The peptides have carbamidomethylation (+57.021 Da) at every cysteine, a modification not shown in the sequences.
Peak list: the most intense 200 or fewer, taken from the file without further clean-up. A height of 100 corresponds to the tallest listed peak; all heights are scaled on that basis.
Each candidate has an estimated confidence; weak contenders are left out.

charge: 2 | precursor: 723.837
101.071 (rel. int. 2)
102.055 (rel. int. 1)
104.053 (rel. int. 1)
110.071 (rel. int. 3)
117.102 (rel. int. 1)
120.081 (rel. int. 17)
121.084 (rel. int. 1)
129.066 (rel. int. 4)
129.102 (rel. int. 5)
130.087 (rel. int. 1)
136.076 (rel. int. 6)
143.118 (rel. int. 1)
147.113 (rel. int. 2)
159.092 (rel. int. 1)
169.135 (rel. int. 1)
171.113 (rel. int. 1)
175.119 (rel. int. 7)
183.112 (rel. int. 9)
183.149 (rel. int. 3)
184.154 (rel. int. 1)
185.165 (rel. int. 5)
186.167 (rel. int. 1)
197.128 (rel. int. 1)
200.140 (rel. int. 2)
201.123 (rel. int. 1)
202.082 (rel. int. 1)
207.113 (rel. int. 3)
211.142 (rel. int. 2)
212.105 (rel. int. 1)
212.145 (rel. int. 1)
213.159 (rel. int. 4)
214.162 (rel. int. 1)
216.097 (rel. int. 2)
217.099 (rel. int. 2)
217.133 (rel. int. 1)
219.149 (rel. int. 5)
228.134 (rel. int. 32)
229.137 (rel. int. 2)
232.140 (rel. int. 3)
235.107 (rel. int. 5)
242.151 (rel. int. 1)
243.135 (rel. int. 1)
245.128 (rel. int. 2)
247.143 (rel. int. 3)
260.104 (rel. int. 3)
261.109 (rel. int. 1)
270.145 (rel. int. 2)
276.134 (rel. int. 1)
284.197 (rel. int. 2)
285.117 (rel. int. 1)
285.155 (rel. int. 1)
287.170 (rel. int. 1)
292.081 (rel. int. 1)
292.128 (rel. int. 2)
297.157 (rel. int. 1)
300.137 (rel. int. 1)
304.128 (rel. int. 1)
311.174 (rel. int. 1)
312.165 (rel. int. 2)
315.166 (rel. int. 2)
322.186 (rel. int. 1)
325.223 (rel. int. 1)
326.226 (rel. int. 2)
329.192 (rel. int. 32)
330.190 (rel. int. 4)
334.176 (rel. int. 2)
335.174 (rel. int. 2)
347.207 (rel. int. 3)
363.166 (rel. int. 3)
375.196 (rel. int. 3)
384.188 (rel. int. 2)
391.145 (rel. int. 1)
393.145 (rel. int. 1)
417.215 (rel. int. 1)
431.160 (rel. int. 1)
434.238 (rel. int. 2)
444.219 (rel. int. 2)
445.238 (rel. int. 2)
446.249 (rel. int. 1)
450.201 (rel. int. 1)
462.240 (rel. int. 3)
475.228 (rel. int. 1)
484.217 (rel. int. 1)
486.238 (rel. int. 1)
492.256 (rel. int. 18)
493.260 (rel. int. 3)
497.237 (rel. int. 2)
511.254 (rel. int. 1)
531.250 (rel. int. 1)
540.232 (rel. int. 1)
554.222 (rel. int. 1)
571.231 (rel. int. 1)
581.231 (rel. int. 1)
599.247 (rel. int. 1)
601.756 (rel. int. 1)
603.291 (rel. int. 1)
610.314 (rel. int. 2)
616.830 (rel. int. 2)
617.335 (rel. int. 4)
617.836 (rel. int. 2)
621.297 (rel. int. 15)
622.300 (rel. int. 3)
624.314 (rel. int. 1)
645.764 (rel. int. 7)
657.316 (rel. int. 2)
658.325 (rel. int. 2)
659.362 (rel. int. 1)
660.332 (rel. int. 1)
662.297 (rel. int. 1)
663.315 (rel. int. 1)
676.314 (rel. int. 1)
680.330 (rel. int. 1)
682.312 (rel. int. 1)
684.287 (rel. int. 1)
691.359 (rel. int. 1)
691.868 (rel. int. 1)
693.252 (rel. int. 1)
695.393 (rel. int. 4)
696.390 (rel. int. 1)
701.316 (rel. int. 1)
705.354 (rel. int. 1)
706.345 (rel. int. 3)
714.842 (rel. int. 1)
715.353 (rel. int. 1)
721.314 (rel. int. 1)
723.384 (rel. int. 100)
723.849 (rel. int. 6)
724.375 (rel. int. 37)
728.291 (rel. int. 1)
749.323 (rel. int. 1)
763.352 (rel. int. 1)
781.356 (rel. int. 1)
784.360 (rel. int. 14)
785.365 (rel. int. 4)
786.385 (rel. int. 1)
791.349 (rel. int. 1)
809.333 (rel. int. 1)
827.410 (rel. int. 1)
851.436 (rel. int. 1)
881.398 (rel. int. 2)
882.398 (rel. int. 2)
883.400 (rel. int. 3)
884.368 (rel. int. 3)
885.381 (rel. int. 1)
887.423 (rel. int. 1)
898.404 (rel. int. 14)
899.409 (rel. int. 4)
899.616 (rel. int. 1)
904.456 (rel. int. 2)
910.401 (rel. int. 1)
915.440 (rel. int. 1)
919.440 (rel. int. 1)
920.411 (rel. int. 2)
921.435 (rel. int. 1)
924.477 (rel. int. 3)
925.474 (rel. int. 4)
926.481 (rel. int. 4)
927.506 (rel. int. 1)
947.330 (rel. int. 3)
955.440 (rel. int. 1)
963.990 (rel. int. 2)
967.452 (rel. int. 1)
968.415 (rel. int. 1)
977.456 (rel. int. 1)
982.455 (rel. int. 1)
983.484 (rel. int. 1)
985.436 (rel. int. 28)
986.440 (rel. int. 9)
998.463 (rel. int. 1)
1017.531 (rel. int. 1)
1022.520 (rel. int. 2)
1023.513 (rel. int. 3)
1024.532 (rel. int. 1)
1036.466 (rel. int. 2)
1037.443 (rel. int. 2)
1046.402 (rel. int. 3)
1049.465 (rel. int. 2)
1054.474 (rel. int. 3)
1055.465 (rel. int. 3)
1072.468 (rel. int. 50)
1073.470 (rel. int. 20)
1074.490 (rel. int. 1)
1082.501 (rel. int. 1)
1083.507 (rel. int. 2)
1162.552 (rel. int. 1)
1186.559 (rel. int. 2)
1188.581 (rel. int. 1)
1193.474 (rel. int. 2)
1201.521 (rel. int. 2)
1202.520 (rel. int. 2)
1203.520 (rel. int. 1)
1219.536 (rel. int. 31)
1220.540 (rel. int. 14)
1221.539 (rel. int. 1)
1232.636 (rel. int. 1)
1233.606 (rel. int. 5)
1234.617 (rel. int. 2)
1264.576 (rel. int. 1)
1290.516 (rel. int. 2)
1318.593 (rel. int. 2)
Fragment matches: 175.12 [y1 +R], 232.14 [y2 +G], 329.19 [y3 +P], 492.26 [y4 +Y], 621.30 [y5 +E], 784.36 [y6 +Y], 898.40 [y7 +N], 985.44 [y8 +S], 1072.47 [y9 +S], 1219.54 [y10 +F], 1318.59 [y11 +V], 129.07 [b2 +GA], 228.13 [b3 +V], 663.32 [b7], 312.17 [y3-NH3], 475.23 [y4-NH3], 603.29 [y5-H2O], 968.42 [y8-NH3], 484.22 [y8-H2O 2+], 1201.52 [y10-H2O], 601.76 [y10-NH3 2+], 444.22 [b5-H2O], 531.25 [b6-H2O], 101.07 [a2], 200.14 [a3], 143.12 [internal AV-CO], 171.11 [internal AV], 202.08 [internal SN], 207.11 [internal FS-CO], 217.10 [internal FS-H2O], 219.15 [internal VF-CO], 235.11 [internal FS], 247.14 [internal VF], 334.18 [internal VFS], 102.06 [imm(E)], 120.08 [imm(F)], 136.08 [imm(Y)], 121.08 [imm(F) isotope], 229.14 [b3 isotope], 493.26 [y4 isotope], 622.30 [y5 isotope], 785.37 [y6 isotope], 899.41 [y7 isotope], 986.44 [y8 isotope], 1073.47 [y9 isotope], 1202.52 [y10-H2O isotope], 1203.52 [y10-H2O 2nd isotope], 1220.54 [y10 isotope], 1221.54 [y10 2nd isotope]
Candidate sequences: {"GAVFSSNYEYPGR": "very high, 99%"}
Modifications: none
Calculated mass: 1445.6575 Da
Neutral mass: 1445.659 Da
Likely also present: VCMEPGIPDPNSK/2 at m/z 722.33, with 147.11 [y1], 260.10 [b2], 391.15 [b3], 445.24 [y4], 657.32 [y6], 924.48 [y9]

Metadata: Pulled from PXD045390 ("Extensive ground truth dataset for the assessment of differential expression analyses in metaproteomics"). Proteins were subjected to digestion with trypsin. Instrument used: Orbitrap Exploris 480. Fragmentation used: HCD.